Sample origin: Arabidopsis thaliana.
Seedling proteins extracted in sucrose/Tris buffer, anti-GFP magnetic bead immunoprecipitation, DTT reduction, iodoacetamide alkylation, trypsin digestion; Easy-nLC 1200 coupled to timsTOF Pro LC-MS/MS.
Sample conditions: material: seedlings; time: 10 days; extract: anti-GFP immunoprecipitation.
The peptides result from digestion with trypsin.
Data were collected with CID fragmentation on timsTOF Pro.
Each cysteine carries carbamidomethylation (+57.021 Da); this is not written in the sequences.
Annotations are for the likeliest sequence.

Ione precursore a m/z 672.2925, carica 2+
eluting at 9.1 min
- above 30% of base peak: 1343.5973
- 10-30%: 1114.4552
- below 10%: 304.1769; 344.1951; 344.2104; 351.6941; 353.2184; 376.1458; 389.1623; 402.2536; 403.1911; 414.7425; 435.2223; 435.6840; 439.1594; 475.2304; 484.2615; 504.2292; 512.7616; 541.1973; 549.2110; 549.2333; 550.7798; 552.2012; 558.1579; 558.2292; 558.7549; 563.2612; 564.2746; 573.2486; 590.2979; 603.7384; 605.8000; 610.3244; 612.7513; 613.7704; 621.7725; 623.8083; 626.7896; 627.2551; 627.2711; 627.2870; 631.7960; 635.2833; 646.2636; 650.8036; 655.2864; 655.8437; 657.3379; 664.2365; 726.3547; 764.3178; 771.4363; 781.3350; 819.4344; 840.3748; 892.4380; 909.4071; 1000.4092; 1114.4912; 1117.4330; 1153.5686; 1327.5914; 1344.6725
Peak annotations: 1343.5973: p, 1114.4552: y8, 1000.4092: y7, 840.3748: y6, 781.3350: b6, 344.1951: b3, 621.7725: y9++, 549.2110: y8-NH3++, 563.2612: y4, 764.3178: b6-NH3, 909.4071: b7, 504.2292: b4
Top hit: TKNCNYQMER, near certain
PTMs: only the fixed ones | Calculated mass: 1342.5758 Da | Error: -4.0 ppm | Matched intensity: 56% | Bonds covered: 6 of 9 | Precursor neutral mass: 1342.570 Da | Peptide ends: one end was not made by the enzyme | Order taken from the database: N5-Y6, M8-R10